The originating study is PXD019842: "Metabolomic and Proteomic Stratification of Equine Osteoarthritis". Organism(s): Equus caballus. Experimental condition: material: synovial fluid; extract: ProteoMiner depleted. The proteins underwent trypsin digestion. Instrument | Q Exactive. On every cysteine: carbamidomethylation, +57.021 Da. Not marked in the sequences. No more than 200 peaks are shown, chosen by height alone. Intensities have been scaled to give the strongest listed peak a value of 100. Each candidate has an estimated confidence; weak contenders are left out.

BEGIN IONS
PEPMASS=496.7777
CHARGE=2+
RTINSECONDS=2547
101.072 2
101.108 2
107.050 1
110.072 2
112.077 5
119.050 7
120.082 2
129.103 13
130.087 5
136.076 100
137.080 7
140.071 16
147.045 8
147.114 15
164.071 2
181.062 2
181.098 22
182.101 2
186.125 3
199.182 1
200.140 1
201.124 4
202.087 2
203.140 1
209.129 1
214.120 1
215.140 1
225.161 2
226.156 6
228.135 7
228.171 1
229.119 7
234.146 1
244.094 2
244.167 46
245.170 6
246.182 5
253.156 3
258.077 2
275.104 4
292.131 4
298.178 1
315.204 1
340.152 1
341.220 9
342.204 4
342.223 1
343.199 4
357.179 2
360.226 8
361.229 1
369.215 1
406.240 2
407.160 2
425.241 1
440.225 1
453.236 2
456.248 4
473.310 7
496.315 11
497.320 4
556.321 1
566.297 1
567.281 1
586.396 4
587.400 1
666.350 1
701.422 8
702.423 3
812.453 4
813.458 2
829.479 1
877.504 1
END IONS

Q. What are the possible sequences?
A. YQDLLNVK
Confidence: almost certain, 99%
Other candidates: none found

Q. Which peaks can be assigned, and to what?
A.
101.072: immonium Q
101.108: immonium K
129.103: y1-H2O
130.087: y1-NH3
136.076: immonium Y
137.080: immonium Y isotope
147.114: y1
186.125: int NV-CO
200.140: int LN-CO
201.124: int DL-CO
214.120: int NV
228.135: int LN
228.171: y2-H2O
229.119: int DL
244.094: int QD
246.182: y2
275.104: b2-NH3
292.131: b2
341.220: int LLN
342.204: int DLL
342.223: int LLN isotope
343.199: y3-NH3
357.179: int QDL
360.226: y3
361.229: y3 isotope
406.240: y7-H2O++
407.160: b3
456.248: int DLLN
473.310: y4
586.396: y5
587.400: y5 isotope
701.422: y6
702.423: y6 isotope
812.453: y7-NH3
813.458: y7-NH3 isotope
829.479: y7

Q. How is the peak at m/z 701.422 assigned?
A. The identity of the m/z 701.422 peak is y6: the last 6 residues (DLLNVK), charge 1+.